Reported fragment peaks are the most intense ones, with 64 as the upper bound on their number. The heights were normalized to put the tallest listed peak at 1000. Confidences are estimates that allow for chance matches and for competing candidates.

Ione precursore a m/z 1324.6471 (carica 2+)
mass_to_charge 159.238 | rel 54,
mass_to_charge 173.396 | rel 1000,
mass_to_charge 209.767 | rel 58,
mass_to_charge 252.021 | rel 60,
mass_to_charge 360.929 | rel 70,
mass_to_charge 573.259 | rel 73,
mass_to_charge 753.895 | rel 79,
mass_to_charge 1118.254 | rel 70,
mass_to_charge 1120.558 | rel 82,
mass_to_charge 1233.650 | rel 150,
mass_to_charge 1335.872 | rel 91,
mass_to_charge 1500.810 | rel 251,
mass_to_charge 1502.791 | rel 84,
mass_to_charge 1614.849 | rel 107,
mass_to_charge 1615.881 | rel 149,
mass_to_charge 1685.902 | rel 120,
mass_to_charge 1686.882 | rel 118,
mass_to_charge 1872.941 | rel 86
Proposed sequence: M[+15.9949]ADVASADSVANPAVLAEFEALVEGR [toss-up]
Neutral mass: 2647.280 Da
Peak annotations: 1120.558 [y10]; 1233.650 [y11]; 1500.810 [y14]; 1614.849 [y15]; 1685.902 [y16]

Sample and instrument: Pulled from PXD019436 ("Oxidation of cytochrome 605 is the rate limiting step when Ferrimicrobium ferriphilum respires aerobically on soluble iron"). Species of origin: Ferrimicrobium acidiphilum DSM 19497. Recorded for this sample: run type: fraction series; strain: DSM 19497; material: cells; fraction: basic reverse phase fraction 10. Protein digestion was performed with trypsin. Instrument: Orbitrap Fusion, HCD.